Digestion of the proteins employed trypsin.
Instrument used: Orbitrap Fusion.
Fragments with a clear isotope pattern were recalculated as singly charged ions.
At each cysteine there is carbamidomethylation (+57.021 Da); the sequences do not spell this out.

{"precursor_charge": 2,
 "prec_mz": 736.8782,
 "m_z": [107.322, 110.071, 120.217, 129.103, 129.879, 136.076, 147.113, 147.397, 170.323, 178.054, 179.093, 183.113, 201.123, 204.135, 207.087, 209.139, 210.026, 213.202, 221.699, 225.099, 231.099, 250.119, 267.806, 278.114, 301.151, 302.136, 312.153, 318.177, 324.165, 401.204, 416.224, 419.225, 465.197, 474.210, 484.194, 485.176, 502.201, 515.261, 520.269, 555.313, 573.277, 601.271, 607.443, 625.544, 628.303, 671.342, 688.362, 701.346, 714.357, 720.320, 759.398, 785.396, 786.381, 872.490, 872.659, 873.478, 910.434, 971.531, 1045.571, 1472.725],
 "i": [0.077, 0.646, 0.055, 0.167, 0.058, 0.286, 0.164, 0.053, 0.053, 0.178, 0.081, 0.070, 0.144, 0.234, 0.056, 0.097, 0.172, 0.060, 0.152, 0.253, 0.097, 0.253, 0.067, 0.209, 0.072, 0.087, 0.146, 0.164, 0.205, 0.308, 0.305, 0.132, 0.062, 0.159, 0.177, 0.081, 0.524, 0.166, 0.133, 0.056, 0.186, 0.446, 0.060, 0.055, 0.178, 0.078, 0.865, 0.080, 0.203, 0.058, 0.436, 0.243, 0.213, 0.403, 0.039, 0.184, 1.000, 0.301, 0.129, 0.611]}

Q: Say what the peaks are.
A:
imm. H	110.071
y1-H2O	129.103
imm. Y	136.076
y1	147.113
y2	204.135
internal-SH-H2O	207.087
internal-SH	225.099
a2	250.119
b2	278.114
y3-NH3	301.151
y3	318.177
internal-SHV	324.165
y4	419.225
a4	474.210
b4-H2O	484.194
b4-NH3	485.176
b4	502.201
y5	520.269
a5	573.277
b5	601.271
y7-NH3	671.342
y7	688.362
b6	714.357
y8	759.398
b7	785.396
y9	872.490

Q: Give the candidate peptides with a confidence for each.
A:
- NYSHVLAPATTNGK: 99%

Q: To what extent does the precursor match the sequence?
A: The deviation from the calculated m/z of 736.8782 is -0.1 ppm.

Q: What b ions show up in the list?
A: b2, b4, b5, b6 and b7.

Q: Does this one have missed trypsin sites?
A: None present.